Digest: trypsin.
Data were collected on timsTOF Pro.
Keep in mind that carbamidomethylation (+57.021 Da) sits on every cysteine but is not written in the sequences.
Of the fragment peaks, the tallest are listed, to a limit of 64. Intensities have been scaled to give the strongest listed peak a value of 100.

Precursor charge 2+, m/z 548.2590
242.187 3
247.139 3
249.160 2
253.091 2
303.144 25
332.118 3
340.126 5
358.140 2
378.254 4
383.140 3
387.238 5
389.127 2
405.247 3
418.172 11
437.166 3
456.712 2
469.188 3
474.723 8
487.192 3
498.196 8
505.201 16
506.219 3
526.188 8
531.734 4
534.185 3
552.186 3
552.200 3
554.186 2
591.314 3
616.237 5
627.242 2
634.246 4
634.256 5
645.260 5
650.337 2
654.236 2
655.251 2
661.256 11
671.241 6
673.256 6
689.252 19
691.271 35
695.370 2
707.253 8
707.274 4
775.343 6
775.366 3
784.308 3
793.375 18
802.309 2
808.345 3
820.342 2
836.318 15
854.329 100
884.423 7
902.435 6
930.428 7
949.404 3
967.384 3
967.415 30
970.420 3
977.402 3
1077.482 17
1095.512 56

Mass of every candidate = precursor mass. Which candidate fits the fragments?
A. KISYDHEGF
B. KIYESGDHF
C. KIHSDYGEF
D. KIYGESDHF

Option D: KIYGESDHF.

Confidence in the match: near certain
Peak labels: y2 = 303.144, y3 = 418.172, y4 = 505.201, y5 = 634.246, y6 = 691.271, y7 = 854.329, y8 = 967.415, b2 = 242.187, b3 = 405.247, b5 = 591.314, b7 = 793.375, b8 = 930.428, y4-H2O = 487.192, y5-H2O = 616.237, y6-H2O = 673.256, y7-H2O = 836.318, y8-H2O = 949.404, b3-H2O = 387.238, b7-H2O = 775.366, b8-H2O 2+ = 456.712, a8 = 902.435, precursor = 1095.512, int DH = 253.091, int SDH = 340.126, int GESD = 389.127, int YGES = 437.166